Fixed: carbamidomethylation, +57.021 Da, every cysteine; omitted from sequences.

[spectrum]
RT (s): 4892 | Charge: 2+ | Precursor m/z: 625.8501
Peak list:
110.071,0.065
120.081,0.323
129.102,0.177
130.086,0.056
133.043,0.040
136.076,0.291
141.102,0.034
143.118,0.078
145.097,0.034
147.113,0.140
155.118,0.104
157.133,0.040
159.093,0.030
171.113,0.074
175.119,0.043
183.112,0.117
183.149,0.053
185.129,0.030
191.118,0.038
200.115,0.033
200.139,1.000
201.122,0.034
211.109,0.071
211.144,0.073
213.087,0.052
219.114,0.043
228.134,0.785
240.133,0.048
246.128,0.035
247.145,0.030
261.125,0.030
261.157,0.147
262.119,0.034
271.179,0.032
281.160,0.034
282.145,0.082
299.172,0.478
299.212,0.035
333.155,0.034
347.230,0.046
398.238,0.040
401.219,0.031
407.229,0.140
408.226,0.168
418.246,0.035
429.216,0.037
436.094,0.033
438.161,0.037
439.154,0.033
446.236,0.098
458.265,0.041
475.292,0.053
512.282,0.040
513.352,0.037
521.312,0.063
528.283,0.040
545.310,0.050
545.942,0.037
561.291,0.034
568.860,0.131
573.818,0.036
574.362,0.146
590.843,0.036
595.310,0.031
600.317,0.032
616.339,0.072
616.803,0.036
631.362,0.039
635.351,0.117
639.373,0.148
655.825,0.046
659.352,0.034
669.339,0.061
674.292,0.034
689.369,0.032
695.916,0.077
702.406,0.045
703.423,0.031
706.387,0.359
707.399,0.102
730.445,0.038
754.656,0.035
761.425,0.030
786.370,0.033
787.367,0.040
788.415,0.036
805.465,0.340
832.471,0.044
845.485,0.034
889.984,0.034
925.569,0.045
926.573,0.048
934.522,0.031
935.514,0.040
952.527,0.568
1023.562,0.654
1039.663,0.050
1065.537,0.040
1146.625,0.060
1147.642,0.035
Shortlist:
1. NLAFVANLFNK (prob. 99%)
Theoretical neutral mass: 1249.6819 Da | Error: +3.0 ppm | Matched intensity: 65% | Cleavages seen: 9 of 10 | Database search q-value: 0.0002 | Source protein: Plastin-3 (Pls3, Q99K51) | Location: 366-376 | Neutral mass: 1249.686 Da | Termini: one end was not made by the enzyme | Residues the ladder does not order: N1-L2
Labelled peaks:
  120.081 imm(F)
  129.102 y1-H2O
  130.086 y1-NH3
  143.118 int. VA-CO
  147.113 y1
  157.133 int. LA-CO
  171.113 int. VA
  185.129 int. LA
  191.118 int. AF-CO
  200.139 a2
  211.109 b2-NH3
  219.114 int. AF
  228.134 b2
  247.145 int. FV
  261.157 y2
  262.119 int. FN
  271.179 a3
  281.160 b3-H2O
  282.145 b3-NH3
  299.172 b3
  398.238 int. VANL
  408.226 y3
  418.246 a4
  429.216 b4-NH3
  446.236 b4
  512.282 y9++
  521.312 y4
  528.283 b5-NH3
  545.310 b5
  616.339 b6
  635.351 y5
  689.369 y6-NH3
  706.387 y6
  805.465 y7
  952.527 y8
  1023.562 y9

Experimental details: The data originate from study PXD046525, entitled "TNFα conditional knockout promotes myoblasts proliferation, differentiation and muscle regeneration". Source organism: Mus musculus. The sample: material: primary myoblasts; genotype: floxed control (Tnf flox); time: 2 days differentiation; extract: cytoplasmic protein fraction. For digestion, trypsin was used. The fragmentation method was HCD, and the measurements were made on Orbitrap Exploris 480.